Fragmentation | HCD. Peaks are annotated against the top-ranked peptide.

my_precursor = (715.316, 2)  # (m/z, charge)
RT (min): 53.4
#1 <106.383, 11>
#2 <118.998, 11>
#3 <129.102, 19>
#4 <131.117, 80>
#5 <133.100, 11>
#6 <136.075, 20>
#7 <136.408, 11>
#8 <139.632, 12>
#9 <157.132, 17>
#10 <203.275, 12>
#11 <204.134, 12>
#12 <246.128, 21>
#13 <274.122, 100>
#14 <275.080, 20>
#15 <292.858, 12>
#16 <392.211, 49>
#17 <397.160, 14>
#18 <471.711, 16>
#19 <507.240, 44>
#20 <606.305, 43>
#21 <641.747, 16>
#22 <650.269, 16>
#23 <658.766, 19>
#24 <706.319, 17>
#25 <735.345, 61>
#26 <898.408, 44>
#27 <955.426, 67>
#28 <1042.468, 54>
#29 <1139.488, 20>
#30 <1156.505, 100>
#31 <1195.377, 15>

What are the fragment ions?
204.134,y2
392.211,y4
507.240,y5
606.305,y6
735.345,y7
898.408,y8
955.426,y9
1042.468,y10
1156.505,y11
658.766,y12^2+
274.122,b2
129.102,y1-H2O
1139.488,y11-NH3
650.269,y12-NH3^2+
246.128,a2
706.319,precursor-H2O^2+
275.080,int. C(cam)N
136.075,Y immonium

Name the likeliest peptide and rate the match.
IC(cam)NSGYEVDSTGK (99%)

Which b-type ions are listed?
b2.